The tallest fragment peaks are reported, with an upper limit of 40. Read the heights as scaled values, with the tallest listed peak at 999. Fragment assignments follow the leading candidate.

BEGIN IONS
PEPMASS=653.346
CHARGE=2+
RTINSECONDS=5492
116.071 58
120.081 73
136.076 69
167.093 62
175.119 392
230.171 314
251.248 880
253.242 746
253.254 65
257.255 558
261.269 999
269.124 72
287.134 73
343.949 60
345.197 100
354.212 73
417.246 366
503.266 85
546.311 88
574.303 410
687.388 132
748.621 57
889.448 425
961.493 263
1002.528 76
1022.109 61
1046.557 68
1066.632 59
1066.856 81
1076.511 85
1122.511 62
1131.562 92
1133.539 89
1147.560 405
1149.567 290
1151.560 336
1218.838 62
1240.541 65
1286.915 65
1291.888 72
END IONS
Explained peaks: 175.12 -> y1, 230.17 -> tag ion, 287.13 -> y2-17, 345.20 -> b1, 417.25 -> y3, 503.27 -> b3, 546.31 -> a4, 574.30 -> b4, 687.39 -> b5, 889.45 -> b7, 961.49 -> y9, 1002.53 -> b8
Suggested sequence: [+229.1629]-DGTAISDLER - 0.99
Modifications: a TMT 6/10/11-plex tag on the N-terminus
Elemental formula: C51[13C]4H93N14[15N]O21
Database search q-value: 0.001
Order not shown by the fragments: G2-T3, S6-D7

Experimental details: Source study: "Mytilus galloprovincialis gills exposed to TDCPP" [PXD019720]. The sample analysed here came from Mytilus galloprovincialis. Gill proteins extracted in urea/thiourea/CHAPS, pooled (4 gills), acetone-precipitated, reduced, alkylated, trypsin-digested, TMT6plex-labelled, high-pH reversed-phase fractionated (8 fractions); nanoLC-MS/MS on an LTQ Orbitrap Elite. Experimental condition: run type: fraction series; material: gills; mixed conditions: control, solvent control (acetone) and TDCPP 10 µg/L at 7 and 28 days; extract: high pH reversed-phase peptide fraction; fraction: fraction 1. Digestion was done with trypsin. Acquisition instrument: LTQ Orbitrap Elite.